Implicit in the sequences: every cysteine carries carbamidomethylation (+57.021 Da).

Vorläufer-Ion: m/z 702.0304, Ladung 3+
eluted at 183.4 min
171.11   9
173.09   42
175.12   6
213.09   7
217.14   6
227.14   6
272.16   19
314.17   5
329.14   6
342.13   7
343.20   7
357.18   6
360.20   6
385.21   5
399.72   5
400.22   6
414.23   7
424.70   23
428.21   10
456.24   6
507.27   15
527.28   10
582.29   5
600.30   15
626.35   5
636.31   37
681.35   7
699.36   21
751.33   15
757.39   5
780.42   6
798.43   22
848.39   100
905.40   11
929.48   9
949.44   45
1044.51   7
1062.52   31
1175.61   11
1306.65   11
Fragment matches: internal AV (171.11), b(2) (173.09), y(1) (175.12), internal PD (213.09), b(3) (272.16), internal DVV (314.17), internal AAAD (329.14), internal PDE (342.13), b(4) (343.20), internal AADV (357.18), y(3) (360.20), internal ADVV (385.21), b(5) (414.23), y(7)++ (424.70), y(4) (507.27), b(7)-H2O (582.29), b(7) (600.30), y(5) (636.31), b(8)-H2O (681.35), b(8) (699.36), y(6) (751.33), b(9)-H2O (780.42), b(9) (798.43), y(7) (848.39), b(10) (929.48), y(8) (949.44), y(9)-H2O (1044.51), y(9) (1062.52), y(10) (1175.61), y(11) (1306.65)
Top candidate: TAVAAADVVMILTPDEFQGR
P(correct): 99%
PTMs: none | Molecular formula: C92H150N24O30S | Error: +1.1 ppm | Backbone bonds with an ion: 16 of 19 | Protein: Ketol-acid reductoisomerase (NADP(+)) (ilvC, Q9HVA2) | Protein positions: 68-87 | Order taken from the database: T1-A2, A6-D7, Q18-G19

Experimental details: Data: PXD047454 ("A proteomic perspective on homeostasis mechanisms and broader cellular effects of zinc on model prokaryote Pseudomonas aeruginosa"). The sample originates from Pseudomonas aeruginosa PAO1. Cell pellets lysed in HEPES/SDS, benzonase, DTT/iodoacetamide, magnetic bead (SP3-like) clean-up, trypsin digestion; C18 nanoLC 240-min gradient on Q Exactive, DDA top10 and DIA 24 m/z windows. Sample details: material: cells; medium: M9 minimal medium; time: 16 h (mid-log phase). The proteins had been digested by trypsin. Measurements were performed with Q Exactive as the instrument.